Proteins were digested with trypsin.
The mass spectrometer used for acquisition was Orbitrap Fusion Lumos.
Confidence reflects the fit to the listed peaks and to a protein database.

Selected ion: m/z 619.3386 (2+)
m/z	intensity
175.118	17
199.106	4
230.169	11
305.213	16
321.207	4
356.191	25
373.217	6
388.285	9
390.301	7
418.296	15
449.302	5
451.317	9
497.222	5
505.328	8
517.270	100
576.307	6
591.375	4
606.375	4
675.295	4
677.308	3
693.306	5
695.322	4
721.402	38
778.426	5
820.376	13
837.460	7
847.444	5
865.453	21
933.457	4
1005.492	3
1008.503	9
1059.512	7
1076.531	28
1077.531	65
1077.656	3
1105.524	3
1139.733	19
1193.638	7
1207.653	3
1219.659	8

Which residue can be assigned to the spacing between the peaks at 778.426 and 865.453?
The residue matching the gap of 87.027 is serine (S), residue mass 87.032.

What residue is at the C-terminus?
Arginine, i.e. R.

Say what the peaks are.
175.12 → y1
199.11 → internal PT
305.21 → intact tag
356.19 → y3-NH3
373.22 → y3
390.30 → a1
418.30 → b1
505.33 → b2
517.27 → y5
606.38 → b3
721.40 → b4
778.43 → b5
820.38 → y8
837.46 → a6
847.44 → b6-H2O
865.45 → b6

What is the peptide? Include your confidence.
[+304.2071]-LSTDGSPTR
Match confidence: 99%

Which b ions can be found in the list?
b1, b2, b3, b4, b5 and b6.

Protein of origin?
Plasma kallikrein (Klkb1, P26262), residues 351 to 359.

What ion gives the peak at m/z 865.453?
m/z 865.453, ion b6, the first 6 residues (LSTDGS), charge 1+.